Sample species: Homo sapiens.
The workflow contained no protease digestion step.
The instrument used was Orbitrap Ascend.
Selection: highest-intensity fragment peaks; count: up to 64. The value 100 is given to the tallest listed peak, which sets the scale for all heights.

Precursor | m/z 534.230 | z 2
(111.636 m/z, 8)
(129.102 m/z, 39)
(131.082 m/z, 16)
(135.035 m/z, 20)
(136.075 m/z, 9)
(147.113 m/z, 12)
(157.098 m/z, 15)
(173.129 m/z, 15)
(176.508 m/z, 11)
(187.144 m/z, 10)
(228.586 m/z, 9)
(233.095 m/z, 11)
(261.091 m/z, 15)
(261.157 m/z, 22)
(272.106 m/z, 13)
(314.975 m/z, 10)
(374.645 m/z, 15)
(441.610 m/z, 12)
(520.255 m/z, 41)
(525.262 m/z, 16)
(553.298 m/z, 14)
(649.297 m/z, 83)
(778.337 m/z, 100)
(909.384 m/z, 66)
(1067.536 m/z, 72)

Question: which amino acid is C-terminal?
Lysine, K.

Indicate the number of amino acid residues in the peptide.
It has 9 residues.

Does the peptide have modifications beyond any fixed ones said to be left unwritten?
No.

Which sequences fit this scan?
GTMEEMQNK (confidence 0.99)

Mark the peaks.
129.102 = y1-H2O, 131.082 = a2, 147.113 = y1, 233.095 = int TM, 261.091 = int ME, 261.157 = y2, 272.106 = b3-H2O, 520.255 = y4, 649.297 = y5, 778.337 = y6, 909.384 = y7